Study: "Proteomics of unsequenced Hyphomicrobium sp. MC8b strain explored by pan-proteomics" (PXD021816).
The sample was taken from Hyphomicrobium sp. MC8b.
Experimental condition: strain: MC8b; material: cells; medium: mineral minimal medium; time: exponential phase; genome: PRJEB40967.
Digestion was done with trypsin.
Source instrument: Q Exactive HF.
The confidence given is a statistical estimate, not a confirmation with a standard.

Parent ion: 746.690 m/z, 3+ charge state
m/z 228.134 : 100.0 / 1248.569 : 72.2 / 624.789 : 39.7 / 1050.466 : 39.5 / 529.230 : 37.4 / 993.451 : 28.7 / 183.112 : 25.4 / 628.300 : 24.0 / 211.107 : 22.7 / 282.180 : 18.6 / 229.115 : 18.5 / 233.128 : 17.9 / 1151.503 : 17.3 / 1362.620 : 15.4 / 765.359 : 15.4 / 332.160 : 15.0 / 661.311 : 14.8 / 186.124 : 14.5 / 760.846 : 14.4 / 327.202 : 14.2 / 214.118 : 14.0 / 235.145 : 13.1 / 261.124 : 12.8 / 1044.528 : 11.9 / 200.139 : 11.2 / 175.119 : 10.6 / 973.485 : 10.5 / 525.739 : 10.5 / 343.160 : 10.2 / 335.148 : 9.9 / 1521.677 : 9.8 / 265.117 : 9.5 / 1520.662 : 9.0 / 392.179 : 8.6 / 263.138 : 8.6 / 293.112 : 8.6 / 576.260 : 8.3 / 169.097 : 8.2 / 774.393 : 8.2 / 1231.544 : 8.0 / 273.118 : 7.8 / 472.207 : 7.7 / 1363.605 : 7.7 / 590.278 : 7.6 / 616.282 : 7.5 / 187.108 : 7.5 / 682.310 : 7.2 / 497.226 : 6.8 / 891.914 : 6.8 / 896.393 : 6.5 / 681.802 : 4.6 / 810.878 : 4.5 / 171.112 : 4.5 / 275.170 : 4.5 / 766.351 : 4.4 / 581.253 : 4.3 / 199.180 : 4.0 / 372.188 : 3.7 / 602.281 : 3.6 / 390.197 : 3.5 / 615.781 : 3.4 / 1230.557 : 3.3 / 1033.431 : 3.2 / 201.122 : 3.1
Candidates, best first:
- LNVEYVSANPTGPMHVGHC[Carbamidomethyl]R, probability 0.99
Formula: C95H148N30O29S2; Theoretical neutral mass: 2237.0470 Da; Backbone bonds with an ion: 16 of 19; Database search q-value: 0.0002; Protein: Arginine--tRNA ligase (argS, A0A1I7NEG5); Position in protein: 124-143
Annotated peaks: 228.13 [b2], 1248.57 [y11], 624.79 [y11^2], 1050.47 [y9], 529.23 [y4], 993.45 [y8], 628.30 [y5], 211.11 [b2-NH3], 229.12 [int VE], 1151.50 [y10], 1362.62 [y12], 765.36 [y6], 186.12 [int NV-CO], 760.85 [y14^2], 327.20 [b3], 214.12 [int NV], 235.15 [int YV-CO], 200.14 [a2], 175.12 [y1], 525.74 [y9^2], 343.16 [int NVE], 335.15 [y2], 1521.68 [y14 iso1], 265.12 [y4^2], 1520.66 [y14], 392.18 [int VEY], 263.14 [int YV], 293.11 [int EY], 576.26 [y10^2], 169.10 [int VS-H2O], 1231.54 [y11-NH3], 273.12 [int SAN], 472.21 [y3], 616.28 [y11-NH3^2], 187.11 [int VS], 682.31 [y12^2 iso1], 497.23 [y8^2], 891.91 [y16^2], 896.39 [y7], 681.80 [y12^2], 372.19 [int VSAN], 602.28 [b5-NH3], 615.78 [y11-H2O^2], 1230.56 [y11-H2O], 1033.43 [y9-NH3], 201.12 [int VE-CO]